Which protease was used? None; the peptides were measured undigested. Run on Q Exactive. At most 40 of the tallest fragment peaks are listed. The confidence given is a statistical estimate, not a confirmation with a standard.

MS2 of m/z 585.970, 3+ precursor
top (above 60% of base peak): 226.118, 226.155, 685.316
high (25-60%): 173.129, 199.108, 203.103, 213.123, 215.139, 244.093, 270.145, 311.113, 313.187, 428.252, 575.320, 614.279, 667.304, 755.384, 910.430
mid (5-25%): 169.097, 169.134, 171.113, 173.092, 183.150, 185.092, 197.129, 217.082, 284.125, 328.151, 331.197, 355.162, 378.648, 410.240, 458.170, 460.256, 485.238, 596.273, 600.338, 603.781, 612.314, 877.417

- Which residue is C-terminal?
  Proline, i.e. P.

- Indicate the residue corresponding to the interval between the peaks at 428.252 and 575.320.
  For a gap of 147.068, the match is phenylalanine (F), with residue mass 147.068.

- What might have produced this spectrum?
  1) TPATNEAPQATVFPKSP: 0.99

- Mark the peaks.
  685.316: b_7
226.155: internal PK
226.118: internal PQ
199.108: b_2
428.252: y_4
614.279: b_6
313.187: y_3-H2O
203.103: y_2
667.304: b_7-H2O
575.320: y_5
244.093: internal NE
910.430: b_9
270.145: b_3
185.092: y_2-H2O
171.113: a_2
169.097: internal PA
410.240: y_4-H2O
485.238: b_5
331.197: y_3
460.256: internal FPKS
173.092: internal AT
596.273: b_6-H2O

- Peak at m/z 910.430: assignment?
  m/z 910.430 corresponds to b_9, i.e. the first 9 residues (TPATNEAPQ), charge 1+.

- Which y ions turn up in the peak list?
  y2, y3, y4 and y5.

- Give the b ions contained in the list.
  b2, b3, b5, b6, b7 and b9.

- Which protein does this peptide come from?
  H-2 class II histocompatibility antigen, A-B alpha chain (H2-Aa, P14434, Mus musculus), residues 107 to 123.